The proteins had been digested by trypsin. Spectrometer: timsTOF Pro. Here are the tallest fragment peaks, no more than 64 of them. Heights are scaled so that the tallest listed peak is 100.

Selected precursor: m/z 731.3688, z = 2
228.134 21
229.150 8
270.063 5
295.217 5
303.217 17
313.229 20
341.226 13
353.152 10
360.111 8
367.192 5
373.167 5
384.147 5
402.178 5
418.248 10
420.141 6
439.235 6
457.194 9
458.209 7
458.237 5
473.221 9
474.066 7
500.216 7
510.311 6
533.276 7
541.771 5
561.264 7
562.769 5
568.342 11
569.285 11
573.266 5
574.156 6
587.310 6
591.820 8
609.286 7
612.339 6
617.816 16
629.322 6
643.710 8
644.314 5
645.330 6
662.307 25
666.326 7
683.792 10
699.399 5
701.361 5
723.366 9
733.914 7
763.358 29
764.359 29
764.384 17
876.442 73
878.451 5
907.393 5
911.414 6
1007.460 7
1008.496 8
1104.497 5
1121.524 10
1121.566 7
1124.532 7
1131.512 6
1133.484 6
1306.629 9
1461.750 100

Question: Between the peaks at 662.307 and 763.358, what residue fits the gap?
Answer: The step is 101.051; threonine (T) has residue mass 101.048 and matches it.

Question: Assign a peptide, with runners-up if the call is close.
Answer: GVAINMITEDDKR
ID confidence: almost certain, 99%
Lower-ranked matches: n/a

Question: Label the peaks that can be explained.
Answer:
y7: 876.442
y6: 763.358
y5: 662.307
b3: 228.134
y2: 303.217
y10²⁺: 617.816
b6-NH3: 569.285
y9: 1121.524
y3: 418.248
y4: 533.276
y9²⁺: 561.264
y10-NH3²⁺: 609.286
b12²⁺: 644.314
b7: 699.399
y9-NH3: 1104.497

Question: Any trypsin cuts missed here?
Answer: 1, C-terminal to K12.

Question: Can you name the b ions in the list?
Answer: b3, b7 and b12.

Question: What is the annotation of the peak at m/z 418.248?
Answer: The peak at m/z 418.248 belongs to y3, i.e. the last 3 residues (DKR), charge 1+.